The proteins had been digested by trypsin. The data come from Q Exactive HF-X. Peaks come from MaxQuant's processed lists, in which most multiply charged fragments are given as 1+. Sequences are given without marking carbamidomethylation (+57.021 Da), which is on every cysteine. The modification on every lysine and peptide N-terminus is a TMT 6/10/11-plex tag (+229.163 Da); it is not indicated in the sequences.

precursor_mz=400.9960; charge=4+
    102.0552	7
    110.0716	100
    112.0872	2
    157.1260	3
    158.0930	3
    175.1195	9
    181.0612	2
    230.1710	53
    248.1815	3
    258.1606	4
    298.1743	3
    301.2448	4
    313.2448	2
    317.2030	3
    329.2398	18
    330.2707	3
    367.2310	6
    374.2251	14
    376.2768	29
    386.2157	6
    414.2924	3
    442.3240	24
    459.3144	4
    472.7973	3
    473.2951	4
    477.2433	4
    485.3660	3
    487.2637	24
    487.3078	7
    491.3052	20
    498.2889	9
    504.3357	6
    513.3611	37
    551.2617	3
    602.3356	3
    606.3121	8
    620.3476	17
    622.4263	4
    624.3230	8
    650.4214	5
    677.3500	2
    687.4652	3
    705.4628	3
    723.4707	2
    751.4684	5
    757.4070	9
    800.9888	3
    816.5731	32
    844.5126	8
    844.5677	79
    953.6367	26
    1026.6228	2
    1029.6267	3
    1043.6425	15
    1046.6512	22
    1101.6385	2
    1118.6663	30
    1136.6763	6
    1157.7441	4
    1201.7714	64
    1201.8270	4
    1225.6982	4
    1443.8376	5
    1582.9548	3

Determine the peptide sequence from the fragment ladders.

Precursor neutral mass is 1599.955 Da (m/z 400.9960, charge state 4+).

The y ions, taken from the C-terminus, build up from water plus a proton (19.018):
y1 376.2768: +357.2590 = K(+229.16)
y2 491.3052: +115.0284 = D
y3 620.3476: +129.0424 = E
y4 757.4070: +137.0594 = H
Going from the last y ion to the whole peptide (MH+): 843.56 = a gap, left open

b-ion series, N-terminus onward, starting at 1.007 (a proton):
b1 317.2030: +316.1957 = S with the terminal +229.16
b2 374.2251: +57.0221 = G
b3 487.3078: +113.0827 = L/I
b4 844.5677: +357.2599 = K(+229.16)
b ion 1225.6982: +381.1305 = a gap, left open
The last b ion falls 357.25 short of MH+ minus water, which corresponds to K(+229.16)

The match is SGLKHEDK (calculated mass 1599.955 Da). These steps cannot tell L from I.

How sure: 99%
Interpreted peaks:
| m/z | ion |
|---|---|
| 102.06 | imm(E) |
| 110.07 | imm(H) |
| 230.17 | tag ion |
| 317.20 | b1 |
| 374.23 | b2 |
| 376.28 | y1 |
| 459.31 | a3 |
| 473.30 | y2-H2O |
| 487.31 | b3 |
| 491.31 | y2 |
| 602.34 | y3-H2O |
| 620.35 | y3 |
| 757.41 | y4 |
| 800.99 | precursor++ |
| 816.57 | a4 |
| 844.57 | b4 |
| 1225.70 | b7 |